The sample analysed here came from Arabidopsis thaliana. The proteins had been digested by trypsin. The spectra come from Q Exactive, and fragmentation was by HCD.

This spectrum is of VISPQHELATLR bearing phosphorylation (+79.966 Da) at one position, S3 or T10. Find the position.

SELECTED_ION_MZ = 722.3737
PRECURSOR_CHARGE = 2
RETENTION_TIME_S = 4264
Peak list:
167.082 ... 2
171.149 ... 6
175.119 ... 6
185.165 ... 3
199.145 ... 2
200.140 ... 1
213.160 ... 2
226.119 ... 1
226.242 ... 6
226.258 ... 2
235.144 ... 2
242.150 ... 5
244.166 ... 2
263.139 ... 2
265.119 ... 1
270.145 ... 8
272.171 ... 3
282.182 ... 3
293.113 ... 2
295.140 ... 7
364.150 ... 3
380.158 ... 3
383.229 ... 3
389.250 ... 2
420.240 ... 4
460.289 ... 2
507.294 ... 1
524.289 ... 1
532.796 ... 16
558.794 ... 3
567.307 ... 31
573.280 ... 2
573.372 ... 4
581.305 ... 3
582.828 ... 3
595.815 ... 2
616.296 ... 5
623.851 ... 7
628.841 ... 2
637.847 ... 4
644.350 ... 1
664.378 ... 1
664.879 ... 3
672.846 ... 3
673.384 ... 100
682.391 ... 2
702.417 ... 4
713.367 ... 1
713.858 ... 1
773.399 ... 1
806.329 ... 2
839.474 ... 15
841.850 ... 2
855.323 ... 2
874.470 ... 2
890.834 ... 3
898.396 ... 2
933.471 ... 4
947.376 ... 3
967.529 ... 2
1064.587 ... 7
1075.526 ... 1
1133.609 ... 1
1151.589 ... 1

It sits on S3: VIS(+79.97)PQHELATLR. Fits S3, not T10: y9++ at 532.796, y7+ at 839.474 and y9+ at 1064.587.

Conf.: secure, 99%
Assignments: 175.119 [y1+], 185.165 [a2+], 213.160 [b2+], 226.119 [internal-PQ], 282.182 [b3-H3PO4+], 380.158 [b3+], 389.250 [y3+], 420.240 [y7++], 460.289 [y4+], 507.294 [b5-H3PO4+], 532.796 [y9++], 567.307 [y10-H3PO4++], 573.372 [y5+], 616.296 [y10++], 623.851 [y11-H3PO4++], 644.350 [b6-H3PO4+], 673.384 [precursor-H3PO4++], 702.417 [y6+], 713.367 [precursor-H2O++], 713.858 [precursor-NH3++], 773.399 [b7-H3PO4+], 839.474 [y7+], 967.529 [y8+], 1064.587 [y9+], 1133.609 [y10-H3PO4+]